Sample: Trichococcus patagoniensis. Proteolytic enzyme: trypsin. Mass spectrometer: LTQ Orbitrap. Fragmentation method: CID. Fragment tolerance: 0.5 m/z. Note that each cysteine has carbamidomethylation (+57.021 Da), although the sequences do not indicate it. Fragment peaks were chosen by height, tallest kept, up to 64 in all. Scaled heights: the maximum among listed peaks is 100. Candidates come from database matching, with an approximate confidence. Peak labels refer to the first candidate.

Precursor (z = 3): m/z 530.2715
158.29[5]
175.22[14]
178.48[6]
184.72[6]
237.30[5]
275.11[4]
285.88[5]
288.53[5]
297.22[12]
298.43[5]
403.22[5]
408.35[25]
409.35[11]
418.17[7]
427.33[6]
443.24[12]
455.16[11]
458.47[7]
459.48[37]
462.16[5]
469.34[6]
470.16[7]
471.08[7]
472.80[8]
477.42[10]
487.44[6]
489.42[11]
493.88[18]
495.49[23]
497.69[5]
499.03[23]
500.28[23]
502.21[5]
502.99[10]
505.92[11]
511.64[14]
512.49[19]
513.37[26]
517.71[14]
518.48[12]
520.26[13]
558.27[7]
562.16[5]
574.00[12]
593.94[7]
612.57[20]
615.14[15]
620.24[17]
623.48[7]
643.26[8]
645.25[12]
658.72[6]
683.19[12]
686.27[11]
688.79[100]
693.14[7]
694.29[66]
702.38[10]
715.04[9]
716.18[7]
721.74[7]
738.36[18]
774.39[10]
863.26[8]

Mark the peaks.
y3 +GAK	275.11
y5 +PA	443.24
y7 +MA	645.25
y8 +E	774.39
y12^2+	620.24
y13^2+ +H	688.79
y13^3+	459.48
y14^2+ +V	738.36
b5	615.14
b7^2+ +AE	408.35
b8^2+ +E	472.80
b10^2+ +MA	574.00
b14^2+	721.74
b6 or b13^2+	686.27

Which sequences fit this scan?
IVHQHAEEMAPAGAK
Confidence: high, 99%

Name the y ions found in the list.
y3, y5, y7, y8, y12, y13 and y14.